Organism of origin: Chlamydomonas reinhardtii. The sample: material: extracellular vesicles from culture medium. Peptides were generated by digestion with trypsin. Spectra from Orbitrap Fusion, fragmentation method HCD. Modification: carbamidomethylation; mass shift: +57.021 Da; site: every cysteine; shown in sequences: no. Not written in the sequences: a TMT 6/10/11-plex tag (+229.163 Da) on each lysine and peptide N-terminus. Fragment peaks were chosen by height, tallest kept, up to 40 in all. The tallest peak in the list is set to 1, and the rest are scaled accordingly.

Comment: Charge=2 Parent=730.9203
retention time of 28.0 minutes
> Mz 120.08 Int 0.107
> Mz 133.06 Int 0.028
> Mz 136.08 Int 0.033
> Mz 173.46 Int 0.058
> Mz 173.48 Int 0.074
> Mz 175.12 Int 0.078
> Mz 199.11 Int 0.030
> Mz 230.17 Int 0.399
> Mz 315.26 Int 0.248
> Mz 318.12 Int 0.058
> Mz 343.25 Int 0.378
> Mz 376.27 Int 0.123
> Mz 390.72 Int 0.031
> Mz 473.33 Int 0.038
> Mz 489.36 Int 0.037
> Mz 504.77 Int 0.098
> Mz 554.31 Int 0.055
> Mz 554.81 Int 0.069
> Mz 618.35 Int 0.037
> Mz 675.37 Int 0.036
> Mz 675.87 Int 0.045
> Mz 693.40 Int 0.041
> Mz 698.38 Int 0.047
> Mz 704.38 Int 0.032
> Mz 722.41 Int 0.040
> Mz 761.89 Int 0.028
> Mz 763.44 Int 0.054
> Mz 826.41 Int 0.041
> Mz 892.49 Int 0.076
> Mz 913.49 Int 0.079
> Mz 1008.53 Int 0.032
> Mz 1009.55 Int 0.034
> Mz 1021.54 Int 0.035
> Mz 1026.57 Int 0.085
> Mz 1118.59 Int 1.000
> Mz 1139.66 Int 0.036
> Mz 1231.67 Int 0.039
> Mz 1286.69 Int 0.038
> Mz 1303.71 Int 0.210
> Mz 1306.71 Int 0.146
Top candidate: IPEESQLIFR
Reliability: 0.99
Also possible: none in contention
Mods: only the fixed ones | Explained intensity: 65% | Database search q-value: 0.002 | Source protein: Uncharacterized protein (CHLRE_06g278175v5, A0A2K3DP18) | Position in protein: 299-308 | Species: Chlamydomonas reinhardtii | Measured neutral mass: 1459.826 Da | Order not shown by the fragments: S5-Q6
Marked peaks: y1 175.12, y6 763.44, y7 892.49, y8 1021.54, y9 1118.59, b1 343.25, b4 698.38, b6 913.49, b7 1026.57, b8 1139.66, b7-NH3 1009.55, a1 315.26, p-NH3²⁺ 722.41, imm. F 120.08, intact tag 230.17